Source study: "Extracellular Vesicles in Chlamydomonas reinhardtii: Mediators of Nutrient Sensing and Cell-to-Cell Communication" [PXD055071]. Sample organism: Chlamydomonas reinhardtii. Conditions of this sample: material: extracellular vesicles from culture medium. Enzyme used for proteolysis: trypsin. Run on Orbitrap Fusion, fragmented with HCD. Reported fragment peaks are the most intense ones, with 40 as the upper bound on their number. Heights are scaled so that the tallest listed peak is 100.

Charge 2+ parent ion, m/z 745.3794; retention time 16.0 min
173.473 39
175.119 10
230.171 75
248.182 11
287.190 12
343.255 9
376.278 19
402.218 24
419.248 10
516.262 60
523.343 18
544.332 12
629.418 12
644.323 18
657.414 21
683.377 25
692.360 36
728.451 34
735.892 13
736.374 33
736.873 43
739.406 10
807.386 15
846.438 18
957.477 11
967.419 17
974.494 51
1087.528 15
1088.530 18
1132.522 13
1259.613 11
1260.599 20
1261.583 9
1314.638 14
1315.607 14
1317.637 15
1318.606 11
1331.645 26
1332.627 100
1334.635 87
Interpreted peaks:
* 376.278 = y1
* 523.343 = y2
* 683.377 = y3
* 846.438 = y4
* 974.494 = y5
* 1088.530 = y6
* 287.190 = b1
* 402.218 = b2
* 516.262 = b3
* 644.323 = b4
* 807.386 = b5
* 967.419 = b6
* 957.477 = y5-NH3
* 736.374 = p-H2O²⁺
* 736.873 = p-NH3²⁺
* 230.171 = cleaved tag
Call: (tmt)-GN(deam)NQYC(cam)FK(tmt) (probable, 95%)
Modified residues: a TMT 6/10/11-plex tag on the N-terminus, deamidation on N2, carbamidomethylation on C6 and a TMT 6/10/11-plex tag on K8; Formula: C60[13C]8H102N14[15N]2O19S; Explained intensity: 45%; Backbone bonds with an ion: 7 of 7; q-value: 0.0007; Precursor neutral mass: 1488.744 Da